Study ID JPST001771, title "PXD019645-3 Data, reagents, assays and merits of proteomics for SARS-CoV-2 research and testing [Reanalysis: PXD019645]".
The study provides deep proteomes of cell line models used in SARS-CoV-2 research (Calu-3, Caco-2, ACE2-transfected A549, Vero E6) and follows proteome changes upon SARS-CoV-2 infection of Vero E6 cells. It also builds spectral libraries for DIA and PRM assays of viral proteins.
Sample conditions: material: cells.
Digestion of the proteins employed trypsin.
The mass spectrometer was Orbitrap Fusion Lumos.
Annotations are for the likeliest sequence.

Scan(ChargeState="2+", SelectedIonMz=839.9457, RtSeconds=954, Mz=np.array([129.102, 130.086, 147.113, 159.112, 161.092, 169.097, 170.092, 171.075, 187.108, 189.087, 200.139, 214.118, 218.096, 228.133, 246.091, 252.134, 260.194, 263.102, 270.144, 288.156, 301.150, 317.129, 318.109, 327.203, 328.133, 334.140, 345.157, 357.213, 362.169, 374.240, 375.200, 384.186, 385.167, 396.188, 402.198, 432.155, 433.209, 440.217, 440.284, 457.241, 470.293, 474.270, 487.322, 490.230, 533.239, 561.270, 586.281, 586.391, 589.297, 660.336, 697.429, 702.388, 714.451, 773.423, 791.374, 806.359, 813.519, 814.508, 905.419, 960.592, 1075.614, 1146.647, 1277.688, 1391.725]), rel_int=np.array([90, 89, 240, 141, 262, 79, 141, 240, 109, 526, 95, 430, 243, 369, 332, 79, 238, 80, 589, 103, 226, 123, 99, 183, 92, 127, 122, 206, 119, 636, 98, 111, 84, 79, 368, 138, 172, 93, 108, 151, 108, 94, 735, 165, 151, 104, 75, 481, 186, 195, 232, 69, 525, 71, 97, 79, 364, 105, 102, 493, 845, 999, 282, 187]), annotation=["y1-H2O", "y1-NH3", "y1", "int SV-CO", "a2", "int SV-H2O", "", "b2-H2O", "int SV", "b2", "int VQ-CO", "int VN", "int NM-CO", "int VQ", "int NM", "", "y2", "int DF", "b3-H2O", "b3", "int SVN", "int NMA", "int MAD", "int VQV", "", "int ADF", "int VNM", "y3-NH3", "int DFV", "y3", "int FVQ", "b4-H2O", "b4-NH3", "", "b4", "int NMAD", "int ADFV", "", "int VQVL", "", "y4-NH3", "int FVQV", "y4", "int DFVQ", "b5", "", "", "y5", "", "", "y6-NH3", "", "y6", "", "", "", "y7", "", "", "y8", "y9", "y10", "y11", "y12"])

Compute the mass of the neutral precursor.
Applying (m/z − 1.00728) × 2 yields 1677.877 Da.

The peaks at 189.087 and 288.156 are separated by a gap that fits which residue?
For a gap of 99.069, the match is valine (V), with residue mass 99.068.

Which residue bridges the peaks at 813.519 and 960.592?
Peak-to-peak difference 147.073; matches phenylalanine (F), residue mass 147.068.

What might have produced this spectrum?
TSVNMADFVQVLNIK (0.99)

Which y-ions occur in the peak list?
y1, y2, y3, y4, y5, y6, y7, y8, y9, y10, y11 and y12.

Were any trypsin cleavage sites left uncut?
There are none.

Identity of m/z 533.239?
The ion observed at m/z 533.239 is b5. It represents the first 5 residues (TSVNM), charge 1+.